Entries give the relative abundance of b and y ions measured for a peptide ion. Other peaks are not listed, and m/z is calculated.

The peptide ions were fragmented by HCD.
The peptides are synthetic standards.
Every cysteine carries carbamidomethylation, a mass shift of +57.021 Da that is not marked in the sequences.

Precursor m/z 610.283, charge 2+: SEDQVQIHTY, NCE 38
- 182.081|8 y1
- 217.082|100 b2
- 283.129|18 y2
- 332.109|31 b3
- 420.188|83 y3
- 460.167|11 b4
- 533.272|12 y4
- 559.236|3 b5
- 661.330|10 y5
- 760.399|10 y6
- 888.457|2 y7
- 1003.484|5 y8

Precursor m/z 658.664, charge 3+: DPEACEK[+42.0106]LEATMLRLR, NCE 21
- 213.087|15 b2
- 342.130|24 b3
- 413.167|18 b4
- 430.760|4 y7++
- 495.282|6 y8++
- 551.824|7 y9++
- 573.197|4 b5
- 636.876|14 y10++
- 701.398|23 y11++
- 781.413|95 y12++
- 816.932|100 y13++
- 881.453|51 y14++

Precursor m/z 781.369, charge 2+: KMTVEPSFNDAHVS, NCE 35
- 205.118|7 y2
- 260.143|44 b2
- 342.177|72 y3
- 361.190|28 b3
- 413.214|28 y4
- 460.259|28 b4
- 487.222|7 y9++
- 528.241|14 y5
- 575.266|9 b10++
- 589.301|56 b5
- 642.284|19 y6
- 679.314|35 b12++
- 728.848|5 b13++
- 773.386|9 b7
- 789.353|12 y7
- 876.385|9 y8
- 920.455|12 b8
- 973.437|100 y9
- 1034.498|5 b9
- 1102.480|12 y10
- 1149.525|19 b10
- 1201.548|12 y11
- 1220.562|60 b11
- 1302.596|12 y12

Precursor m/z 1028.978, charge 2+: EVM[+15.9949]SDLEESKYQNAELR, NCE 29
- 175.119|31 y1
- 229.118|17 b2
- 288.203|53 y2
- 376.154|17 b3
- 417.246|14 y3
- 463.186|4 b4
- 488.283|19 y4
- 578.213|16 b5
- 602.326|34 y5
- 683.833|10 y11++
- 691.297|10 b6
- 730.384|44 y6
- 740.376|31 y12++
- 797.889|13 y13++
- 820.339|14 b7
- 841.405|21 y14++
- 893.448|100 y7
- 914.923|43 y15++
- 949.382|10 b8
- 964.457|13 y16++
- 1021.543|37 y8
- 1108.575|84 y9
- 1237.617|76 y10
- 1327.572|6 b11
- 1366.660|56 y11
- 1479.744|30 y12
- 1594.771|10 y13
- 1681.803|19 y14

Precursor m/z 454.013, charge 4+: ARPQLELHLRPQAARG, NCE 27
- 335.862|6 y9+++
- 348.195|1 b6++
- 373.556|5 y10+++
- 434.759|8 y8++
- 453.257|4 b4
- 454.265|100 y12+++
- 503.289|12 y9++
- 504.292|1 b13+++
- 529.302|2 y14+++
- 559.831|7 y10++
- 566.341|2 b5
- 624.352|3 y11++
- 695.383|5 b6
- 808.468|1 b7

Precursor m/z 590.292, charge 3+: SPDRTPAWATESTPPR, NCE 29
- 175.119|10 y1
- 185.092|3 b2
- 185.116|6 y3++
- 272.172|6 y2
- 279.138|1 b5++
- 300.119|4 b3
- 327.664|1 b6++
- 343.677|3 y6++
- 363.182|7 b7++
- 369.224|56 y3
- 394.201|4 y7++
- 456.220|40 b4
- 470.272|28 y4
- 491.741|43 b9++
- 542.265|16 b10++
- 557.304|100 y5
- 606.786|4 b11++
- 686.347|53 y6
- 725.358|68 b7
- 735.378|1 y13++
- 787.394|65 y7
- 792.892|3 y14++
- 841.418|6 y15++
- 858.432|26 y8
- 911.437|38 b8
- 982.474|40 b9
- 1044.511|3 y9
- 1083.522|6 b10
- 1212.564|1 b11

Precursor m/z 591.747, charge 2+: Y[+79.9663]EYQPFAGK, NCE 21
- 147.113|2 y1
- 204.134|15 y2
- 275.171|10 y3
- 373.080|48 b2
- 405.711|3 y7++
- 422.240|2 y4
- 519.293|100 y5
- 536.143|19 b3
- 647.351|17 y6
- 664.201|25 b4
- 810.414|39 y7
- 908.323|3 b6
- 939.457|3 y8
- 979.360|8 b7
- 1036.381|1 b8

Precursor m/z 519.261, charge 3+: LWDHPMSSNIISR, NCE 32
- 175.119|19 y1
- 188.121|2 y3++
- 244.663|2 y4++
- 262.151|34 y2
- 300.171|10 b2
- 325.158|2 b5++
- 375.235|100 y3
- 390.679|3 b6++
- 415.198|2 b3
- 434.195|1 b7++
- 488.319|33 y4
- 502.763|18 y9++
- 534.732|2 b9++
- 552.257|17 b4
- 571.293|22 y10++
- 591.274|2 b10++
- 602.362|21 y5
- 628.806|21 y11++
- 649.309|3 b5
- 689.394|13 y6
- 721.846|37 y12++
- 776.426|29 y7
- 780.350|8 b6
- 867.382|4 b7
- 907.467|12 y8
- 954.414|6 b8
- 1004.519|72 y9
- 1068.457|22 b9
- 1181.541|2 b10

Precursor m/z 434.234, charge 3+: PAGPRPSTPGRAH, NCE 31
- 156.077|3 y1
- 169.097|8 b2
- 226.119|2 b3
- 227.114|1 y2
- 240.140|1 b5++
- 269.148|6 y5++
- 332.182|1 b7++
- 382.706|2 b8++
- 383.215|1 y3
- 440.236|2 y4
- 489.765|2 y9++
- 537.289|13 y5
- 538.291|9 y10++
- 566.802|60 y11++
- 602.321|100 y12++
- 764.405|1 b8
- 822.422|4 y8

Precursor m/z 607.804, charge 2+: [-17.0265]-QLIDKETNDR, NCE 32
- 175.119|39 y1
- 225.123|5 b2
- 290.146|6 y2
- 338.207|9 b3
- 381.691|44 y6++
- 404.189|12 y3
- 439.204|41 y7++
- 453.234|4 b4
- 495.746|26 y8++
- 505.237|64 y4
- 552.288|2 y9++
- 581.329|2 b5
- 634.279|100 y5
- 710.372|15 b6
- 762.374|37 y6
- 811.420|2 b7
- 877.401|62 y7
- 925.463|1 b8
- 990.485|4 y8
- 1040.490|7 b9

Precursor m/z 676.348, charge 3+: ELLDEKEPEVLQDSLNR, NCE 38
- 175.119|70 y1
- 243.134|100 b2
- 289.162|13 y2
- 402.246|10 y3
- 489.278|99 y4
- 604.305|84 y5
- 732.363|88 y6
- 845.448|50 y7
- 857.425|14 b7
- 944.516|22 y8
- 1073.559|5 y9
- 1170.611|51 y10
- 1182.589|8 b10
- 1299.654|7 y11

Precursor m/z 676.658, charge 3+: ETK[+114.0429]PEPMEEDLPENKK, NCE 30
- 147.113|8 y1
- 231.098|2 b2
- 275.208|5 y2
- 285.648|1 b4++
- 308.177|15 y5++
- 350.169|6 b5++
- 364.719|7 y6++
- 389.251|11 y3
- 398.695|16 b6++
- 422.232|3 y7++
- 464.216|3 b7++
- 473.235|32 b3
- 486.753|5 y8++
- 518.293|6 y4
- 528.737|4 b8++
- 551.275|6 y9++
- 570.288|6 b4
- 593.258|2 b9++
- 615.346|98 y5
- 616.795|2 y10++
- 665.321|39 y11++
- 699.331|100 b5
- 728.430|25 y6
- 729.843|3 y12++
- 778.369|14 y13++
- 796.384|3 b6
- 843.457|24 y7
- 927.424|17 b7
- 972.500|25 y8
- 1056.467|6 b8
- 1101.542|23 y9
- 1232.583|6 y10
- 1300.536|7 b10
- 1329.635|9 y11
- 1413.620|1 b11